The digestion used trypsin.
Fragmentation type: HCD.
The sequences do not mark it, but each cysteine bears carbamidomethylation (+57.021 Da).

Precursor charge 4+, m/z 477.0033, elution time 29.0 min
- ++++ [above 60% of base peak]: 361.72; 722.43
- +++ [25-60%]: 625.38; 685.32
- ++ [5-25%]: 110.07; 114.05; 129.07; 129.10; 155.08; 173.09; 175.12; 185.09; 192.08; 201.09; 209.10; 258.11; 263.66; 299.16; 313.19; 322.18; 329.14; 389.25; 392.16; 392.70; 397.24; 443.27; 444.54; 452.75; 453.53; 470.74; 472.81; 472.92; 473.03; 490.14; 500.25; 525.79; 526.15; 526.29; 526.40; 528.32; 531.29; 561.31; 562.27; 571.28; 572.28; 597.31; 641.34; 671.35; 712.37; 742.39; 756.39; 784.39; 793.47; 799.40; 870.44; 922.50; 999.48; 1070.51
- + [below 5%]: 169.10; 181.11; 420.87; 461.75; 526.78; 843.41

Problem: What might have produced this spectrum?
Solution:
#1 [Acetyl]-AAETRNVAGAEAPPPQKR - 99%

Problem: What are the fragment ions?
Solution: 175.12 [y1], 528.32 [y4], 625.38 [y5], 313.19 [y5++], 722.43 [y6], 361.72 [y6++], 793.47 [y7], 397.24 [y7++], 922.50 [y8], 525.79 [y10++], 561.31 [y11++], 531.29 [y15+++], 114.05 [b1], 185.09 [b2], 571.28 [b5], 685.32 [b6], 784.39 [b7], 392.70 [b7++], 452.75 [y8-H2O++], 756.39 [a7], 129.07 [int(AG)], 169.10 [int(AP)], 173.09 [int(AE-CO)], 201.09 [int(AE)], 258.11 [int(GAE)], 329.14 [int(AGAE)], 526.29 [y10++ isotope]

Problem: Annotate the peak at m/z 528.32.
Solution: m/z 528.32 is due to y4, that is, the last 4 residues (PQKR), charge 1+.

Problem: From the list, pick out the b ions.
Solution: b1, b2, b5, b6 and b7.